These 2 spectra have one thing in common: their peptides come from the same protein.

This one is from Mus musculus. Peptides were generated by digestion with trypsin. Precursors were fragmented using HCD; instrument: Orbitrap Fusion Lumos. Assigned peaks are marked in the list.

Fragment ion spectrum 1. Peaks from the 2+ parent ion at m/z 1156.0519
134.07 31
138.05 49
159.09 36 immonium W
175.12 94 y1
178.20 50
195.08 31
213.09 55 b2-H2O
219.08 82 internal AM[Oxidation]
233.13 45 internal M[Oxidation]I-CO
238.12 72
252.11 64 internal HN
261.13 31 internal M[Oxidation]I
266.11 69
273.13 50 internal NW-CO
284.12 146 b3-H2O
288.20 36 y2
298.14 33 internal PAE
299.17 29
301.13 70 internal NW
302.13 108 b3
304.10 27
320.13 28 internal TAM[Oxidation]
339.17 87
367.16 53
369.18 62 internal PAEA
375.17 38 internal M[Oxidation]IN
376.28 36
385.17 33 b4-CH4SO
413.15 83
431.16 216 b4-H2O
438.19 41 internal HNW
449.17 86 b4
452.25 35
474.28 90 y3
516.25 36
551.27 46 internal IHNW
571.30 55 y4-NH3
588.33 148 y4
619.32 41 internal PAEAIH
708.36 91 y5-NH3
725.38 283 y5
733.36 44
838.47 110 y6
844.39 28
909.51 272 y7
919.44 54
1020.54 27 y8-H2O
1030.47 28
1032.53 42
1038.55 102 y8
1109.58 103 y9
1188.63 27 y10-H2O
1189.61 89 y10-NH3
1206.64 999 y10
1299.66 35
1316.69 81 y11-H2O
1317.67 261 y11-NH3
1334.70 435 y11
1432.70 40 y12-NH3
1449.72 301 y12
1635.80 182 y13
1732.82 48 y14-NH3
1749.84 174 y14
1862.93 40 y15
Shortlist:
- ETAM[Oxidation]INWDQPAEAIHNWIR (99%)

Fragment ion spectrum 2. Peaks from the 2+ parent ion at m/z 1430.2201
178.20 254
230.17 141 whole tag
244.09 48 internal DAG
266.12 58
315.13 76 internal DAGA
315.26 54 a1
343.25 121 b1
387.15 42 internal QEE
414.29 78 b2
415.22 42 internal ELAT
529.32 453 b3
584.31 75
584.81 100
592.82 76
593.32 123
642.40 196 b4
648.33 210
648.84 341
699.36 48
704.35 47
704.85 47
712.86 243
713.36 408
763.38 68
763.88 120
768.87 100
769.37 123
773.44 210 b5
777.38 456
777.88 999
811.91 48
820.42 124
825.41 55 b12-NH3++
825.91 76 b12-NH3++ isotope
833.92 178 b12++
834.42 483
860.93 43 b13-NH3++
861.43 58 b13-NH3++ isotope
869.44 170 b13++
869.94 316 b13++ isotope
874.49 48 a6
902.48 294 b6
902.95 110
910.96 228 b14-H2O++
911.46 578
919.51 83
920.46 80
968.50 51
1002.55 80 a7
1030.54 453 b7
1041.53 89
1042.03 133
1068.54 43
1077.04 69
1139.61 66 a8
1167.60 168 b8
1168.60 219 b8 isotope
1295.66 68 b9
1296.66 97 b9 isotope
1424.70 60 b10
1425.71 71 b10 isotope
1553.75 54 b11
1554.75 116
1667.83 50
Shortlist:
- [TMT6plex]-LADLMEQHQEELATIEALDAGAVY (99%)

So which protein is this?
Cytosolic 10-formyltetrahydrofolate dehydrogenase (Aldh1l1, Q8R0Y6).

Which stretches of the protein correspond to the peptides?
ETAMINWDQPAEAIHNWIR (207-225), LADLMEQHQEELATIEALDAGAVY (492-515).

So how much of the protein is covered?
43 of the 902 residues, or 5%.